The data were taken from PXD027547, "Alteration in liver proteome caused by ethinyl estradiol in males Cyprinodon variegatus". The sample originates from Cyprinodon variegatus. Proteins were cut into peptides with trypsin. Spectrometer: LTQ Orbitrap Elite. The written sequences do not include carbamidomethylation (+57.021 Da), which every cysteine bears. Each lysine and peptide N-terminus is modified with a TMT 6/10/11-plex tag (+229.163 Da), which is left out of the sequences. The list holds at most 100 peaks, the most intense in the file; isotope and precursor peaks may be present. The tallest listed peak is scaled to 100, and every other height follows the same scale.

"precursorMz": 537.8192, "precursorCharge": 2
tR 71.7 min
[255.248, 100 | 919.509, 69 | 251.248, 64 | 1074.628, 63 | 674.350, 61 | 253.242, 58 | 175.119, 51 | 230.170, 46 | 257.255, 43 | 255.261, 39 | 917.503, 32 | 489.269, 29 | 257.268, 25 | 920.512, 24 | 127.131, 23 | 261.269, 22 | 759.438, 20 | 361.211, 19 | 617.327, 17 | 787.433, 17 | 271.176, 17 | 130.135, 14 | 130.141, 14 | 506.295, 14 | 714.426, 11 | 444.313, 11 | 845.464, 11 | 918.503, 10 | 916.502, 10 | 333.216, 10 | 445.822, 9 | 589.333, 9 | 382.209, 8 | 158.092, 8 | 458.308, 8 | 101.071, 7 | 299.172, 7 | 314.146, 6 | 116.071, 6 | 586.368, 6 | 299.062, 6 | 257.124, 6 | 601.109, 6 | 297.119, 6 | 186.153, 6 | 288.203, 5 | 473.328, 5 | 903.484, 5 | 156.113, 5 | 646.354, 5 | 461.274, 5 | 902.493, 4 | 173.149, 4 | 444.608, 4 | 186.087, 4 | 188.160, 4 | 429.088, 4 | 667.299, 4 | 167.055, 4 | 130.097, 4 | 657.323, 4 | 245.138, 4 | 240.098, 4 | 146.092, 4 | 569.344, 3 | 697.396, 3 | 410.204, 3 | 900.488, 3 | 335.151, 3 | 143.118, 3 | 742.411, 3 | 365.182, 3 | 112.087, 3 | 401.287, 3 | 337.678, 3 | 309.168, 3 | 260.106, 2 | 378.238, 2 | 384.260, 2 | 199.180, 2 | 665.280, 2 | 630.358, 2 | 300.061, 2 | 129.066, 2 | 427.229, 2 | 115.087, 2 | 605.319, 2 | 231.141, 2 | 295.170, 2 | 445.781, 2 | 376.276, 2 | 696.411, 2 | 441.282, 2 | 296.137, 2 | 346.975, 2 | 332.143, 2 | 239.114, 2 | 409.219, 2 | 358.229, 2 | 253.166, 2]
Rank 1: MQQGIIR
ID confidence: near certain
Lower-ranked matches: none close
Molecular formula: C43[13C]4H84N13[15N]O12S | Calculated mass: 1073.6218 Da | Error: +1.9 ppm | Cleavages seen: 6 of 6 | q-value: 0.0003 | Order taken from the database: none
Fragment matches: 175.119 (y1 +R), 288.203 (y2 +I), 401.287 (y3 +I), 458.308 (y4 +G), 586.368 (y5 +Q), 714.426 (y6 +Q), 361.211 (b1 +M), 489.269 (b2 +Q), 617.327 (b3 +Q), 674.350 (b4 +G), 787.433 (b5 +I), 158.092 (y1-NH3), 271.176 (y2-NH3), 384.260 (y3-NH3), 441.282 (y4-NH3), 569.344 (y5-NH3), 697.396 (y6-NH3), 657.323 (b4-NH3), 333.216 (a1), 461.274 (a2), 589.333 (a3), 646.354 (a4), 759.438 (a5), 1074.628 (p), 299.172 (internal-QGI), 314.146 (internal-QQG), 427.229 (internal-QQGI), 101.071 (imm. Q), 112.087 (imm. R-NH3), 230.170 (whole tag), 127.131 (reporter), 130.135 (reporter), 130.141 (reporter)